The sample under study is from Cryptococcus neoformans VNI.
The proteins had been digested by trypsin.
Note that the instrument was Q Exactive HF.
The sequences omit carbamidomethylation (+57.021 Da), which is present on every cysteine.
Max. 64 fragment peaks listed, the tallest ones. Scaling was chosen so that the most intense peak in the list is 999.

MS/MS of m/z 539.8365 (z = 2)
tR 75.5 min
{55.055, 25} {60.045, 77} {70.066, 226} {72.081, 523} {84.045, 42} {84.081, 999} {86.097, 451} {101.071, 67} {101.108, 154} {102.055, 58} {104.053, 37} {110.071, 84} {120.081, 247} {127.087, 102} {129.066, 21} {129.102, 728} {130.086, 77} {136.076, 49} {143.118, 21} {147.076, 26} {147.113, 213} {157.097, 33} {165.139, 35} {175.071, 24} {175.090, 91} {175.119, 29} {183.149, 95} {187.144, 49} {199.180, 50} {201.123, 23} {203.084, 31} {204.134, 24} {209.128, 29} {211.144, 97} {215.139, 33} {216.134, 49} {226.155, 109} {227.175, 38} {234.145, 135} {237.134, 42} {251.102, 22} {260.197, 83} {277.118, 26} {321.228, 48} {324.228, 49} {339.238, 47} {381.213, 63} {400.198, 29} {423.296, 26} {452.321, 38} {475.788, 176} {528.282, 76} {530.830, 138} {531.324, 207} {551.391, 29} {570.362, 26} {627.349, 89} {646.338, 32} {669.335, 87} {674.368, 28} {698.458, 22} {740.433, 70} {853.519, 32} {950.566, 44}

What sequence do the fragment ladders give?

Given a precursor m/z of 539.8365 and a charge of 2+, the neutral mass equals 1077.658 Da.

The y-ion series, read from the C-terminus, with a start of 19.018 (water plus a proton):
y1 147.113: +128.095 = K
y2 234.145: +87.032 = S
y3 381.213: +147.068 = F
y4 528.282: +147.069 = F
y5 627.349: +99.067 = V
y6 740.433: +113.084 = L/I
y7 853.519: +113.086 = L/I
y8 950.566: +97.047 = P
From the final y ion to the full peptide (MH+): 128.10 = K

With a proton (1.007) as the starting point, the b ladder from the N-terminus reads:
b2 226.155: +225.148 = a gap consistent with K + P
b3 339.238: +113.083 = L/I
b4 452.321: +113.083 = L/I
b5 551.391: +99.070 = V
b6 698.458: +147.067 = F
Last b -> MH+ - H2O (whole peptide): 362.20 = a gap, left open

Matched to KPLIVFFSK, 1077.659 Da calc. The steps do not tell L from I, so the letters chosen there are not shown by the ladders.

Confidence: 99%
Assigned peaks:
60.045,imm. S
70.066,imm. P
72.081,imm. V
84.081,imm. K-NH3
86.097,imm. L/I
101.108,a1+
120.081,imm. F
129.102,y1-H2O+
130.086,y1-NH3+
147.113,y1+
183.149,int. PL-CO
199.180,int. LI-CO
209.128,b2-NH3+
211.144,int. PL
216.134,y2-H2O+
226.155,b2+
227.175,int. LI
234.145,y2+
321.228,b3-H2O+
324.228,int. PLI
339.238,b3+
381.213,y3+
423.296,int. PLIV
452.321,b4+
475.788,y8++
528.282,y4+
530.830,parent-H2O++
531.324,parent-NH3++
551.391,b5+
570.362,int. PLIVF
627.349,y5+
698.458,b6+
740.433,y6+
853.519,y7+
950.566,y8+